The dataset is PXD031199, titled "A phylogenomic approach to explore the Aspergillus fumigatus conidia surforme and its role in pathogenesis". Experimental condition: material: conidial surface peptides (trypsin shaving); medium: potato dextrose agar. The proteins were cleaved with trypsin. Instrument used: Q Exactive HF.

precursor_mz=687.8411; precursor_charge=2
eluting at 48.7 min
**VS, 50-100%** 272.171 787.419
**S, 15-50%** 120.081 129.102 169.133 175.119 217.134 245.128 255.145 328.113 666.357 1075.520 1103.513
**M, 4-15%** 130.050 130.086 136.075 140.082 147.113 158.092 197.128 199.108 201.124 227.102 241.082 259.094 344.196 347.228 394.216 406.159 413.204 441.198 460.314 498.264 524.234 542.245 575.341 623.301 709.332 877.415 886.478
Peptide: [+42.0106]-SEFFRPAPEPR
Posterior probability: 0.99
Modifications: acetylation on the N-terminus
Chemical formula: C63H91N17O18
Monoisotopic mass: 1373.6728 Da
Precursor error: -3.7 ppm
Matched intensity: 53%
Protein: Aldo-keto reductase ausK (AFUA_2G11250, Q4X145)
Order not fixed by the main ion series: F4-R5, P6-A7, P8-E9
Marked peaks: Imm-F (120.08); b1 (130.05); y1-17 (158.09); y1 (175.12); PE-28 internal (199.11); PE internal (227.10); b2-18 (241.08); y2-17 (255.15); b2 (259.09); y2 (272.17); b3 (406.16); y4 (498.26); y6 (666.36); b5 (709.33); b7 (877.42); a9 (1075.52); b9 (1103.51)